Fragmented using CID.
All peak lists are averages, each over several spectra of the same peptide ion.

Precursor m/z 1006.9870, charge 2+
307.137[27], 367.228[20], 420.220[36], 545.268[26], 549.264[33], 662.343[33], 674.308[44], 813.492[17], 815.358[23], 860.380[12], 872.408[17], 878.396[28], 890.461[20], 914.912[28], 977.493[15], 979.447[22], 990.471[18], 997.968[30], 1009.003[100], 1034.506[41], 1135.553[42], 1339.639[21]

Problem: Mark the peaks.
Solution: 307.137 -> y2+ | 367.228 -> b4-H2O+ | 420.220 -> y3+ | 545.268 -> b5+ | 549.264 -> y4+ | 662.343 -> y5+ | 674.308 -> b6+ | 860.380 -> b8-H2O+ | 878.396 -> b8+ | 890.461 -> y7+ | 914.912 -> y16++ | 977.493 -> y8+ | 979.447 -> b9+ | 997.968 -> parent-H2O++ | 1034.506 -> y9+ | 1135.553 -> y10+ | 1339.639 -> y12+

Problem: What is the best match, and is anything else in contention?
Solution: IASLC(cam)EGFTGSDILELC(cam)K [firm]

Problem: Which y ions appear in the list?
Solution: y2, y3, y4, y5, y7, y8, y9, y10, y12 and y16.

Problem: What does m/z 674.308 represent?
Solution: m/z 674.308 corresponds to b6+, i.e. the first 6 residues (IASLCE), charge 1+.

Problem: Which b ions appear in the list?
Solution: b5, b6, b8 and b9.